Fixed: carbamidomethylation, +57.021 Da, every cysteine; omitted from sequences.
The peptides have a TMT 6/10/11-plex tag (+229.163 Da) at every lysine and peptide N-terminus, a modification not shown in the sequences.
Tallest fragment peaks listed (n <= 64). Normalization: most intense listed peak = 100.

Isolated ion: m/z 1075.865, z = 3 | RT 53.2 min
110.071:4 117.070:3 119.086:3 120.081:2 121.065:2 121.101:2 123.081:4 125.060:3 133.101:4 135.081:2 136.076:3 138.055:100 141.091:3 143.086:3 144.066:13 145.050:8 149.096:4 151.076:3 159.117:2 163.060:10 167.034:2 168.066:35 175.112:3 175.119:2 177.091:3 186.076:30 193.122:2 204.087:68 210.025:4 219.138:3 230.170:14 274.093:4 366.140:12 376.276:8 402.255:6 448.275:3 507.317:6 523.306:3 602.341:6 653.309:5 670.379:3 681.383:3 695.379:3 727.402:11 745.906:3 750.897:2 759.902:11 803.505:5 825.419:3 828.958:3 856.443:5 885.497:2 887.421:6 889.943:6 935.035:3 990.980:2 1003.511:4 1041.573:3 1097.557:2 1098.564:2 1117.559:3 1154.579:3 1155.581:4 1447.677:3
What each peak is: y1 = 376.276, y2 = 507.317, y3 = 670.379, y4 = 727.402, y5 = 856.443, y6 = 1003.511, y7 = 1117.559, y10 = 1447.677, b3 = 803.505, b3++ = 402.255, b5++ = 523.306, b7++ = 602.341, b8++ = 695.379, b9++ = 759.902, b10++ = 825.419, b11++ = 889.943, b9-H2O++ = 750.897, F immonium = 120.081, Y immonium = 136.076, cleaved tag = 230.170
Candidate: TKDQNGTWEMESNENFEGYMK - very strong
Modified residues: only the fixed ones
Theoretical neutral mass: 3224.5363 Da
Intensity explained: 22%
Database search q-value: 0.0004
Taxon: Mus musculus
Stretches of unproven order: T1-D3, Q4-N5, G6-T7, S12-E14

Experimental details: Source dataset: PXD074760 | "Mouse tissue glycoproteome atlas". Sample origin: Mus musculus. Sample conditions: strain: C57BL/6N; material: small intestine; extract: glycopeptide enriched (ZIC-HILIC); sex: 5 male and 5 female mice plus pooled reference in one TMT set. Enzyme: trypsin. MS/MS on Orbitrap Exploris 240, fragmentation by HCD.